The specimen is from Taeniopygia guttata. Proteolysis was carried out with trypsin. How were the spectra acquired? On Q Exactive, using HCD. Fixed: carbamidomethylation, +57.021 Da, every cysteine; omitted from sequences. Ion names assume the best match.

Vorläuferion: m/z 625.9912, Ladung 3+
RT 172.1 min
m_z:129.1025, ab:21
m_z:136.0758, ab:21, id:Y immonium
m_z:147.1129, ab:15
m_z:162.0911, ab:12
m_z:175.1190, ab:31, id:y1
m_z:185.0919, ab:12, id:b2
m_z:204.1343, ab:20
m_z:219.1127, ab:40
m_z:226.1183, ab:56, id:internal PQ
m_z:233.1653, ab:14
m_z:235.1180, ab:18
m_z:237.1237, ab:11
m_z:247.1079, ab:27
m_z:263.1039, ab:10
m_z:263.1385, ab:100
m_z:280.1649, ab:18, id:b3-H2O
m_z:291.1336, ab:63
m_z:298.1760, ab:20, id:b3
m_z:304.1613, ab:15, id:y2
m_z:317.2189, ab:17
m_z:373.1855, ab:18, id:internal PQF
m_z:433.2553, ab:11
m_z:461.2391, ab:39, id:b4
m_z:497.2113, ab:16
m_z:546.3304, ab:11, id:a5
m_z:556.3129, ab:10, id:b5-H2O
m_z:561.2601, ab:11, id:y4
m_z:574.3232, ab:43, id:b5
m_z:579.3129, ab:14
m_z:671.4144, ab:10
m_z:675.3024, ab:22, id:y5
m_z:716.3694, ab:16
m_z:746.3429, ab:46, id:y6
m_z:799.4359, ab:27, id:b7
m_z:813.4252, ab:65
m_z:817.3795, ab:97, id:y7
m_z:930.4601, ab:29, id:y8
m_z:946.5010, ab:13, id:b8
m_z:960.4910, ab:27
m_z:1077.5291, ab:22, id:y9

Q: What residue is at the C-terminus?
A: That is arginine (R).

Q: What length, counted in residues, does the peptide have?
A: Residues: 16.

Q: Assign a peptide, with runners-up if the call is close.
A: PSIYIPQFIAANQEER
Confidence in the match: 99%
Alternatives: -

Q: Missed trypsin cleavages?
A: None were missed.

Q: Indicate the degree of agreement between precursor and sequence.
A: We calculate m/z 625.9915, so the error is -0.5 ppm.

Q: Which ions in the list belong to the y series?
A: y1, y2, y4, y5, y6, y7, y8 and y9.

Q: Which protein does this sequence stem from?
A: inositol-3-phosphate synthase (ISYNA1, A0A674GQI4), residues 173 to 188.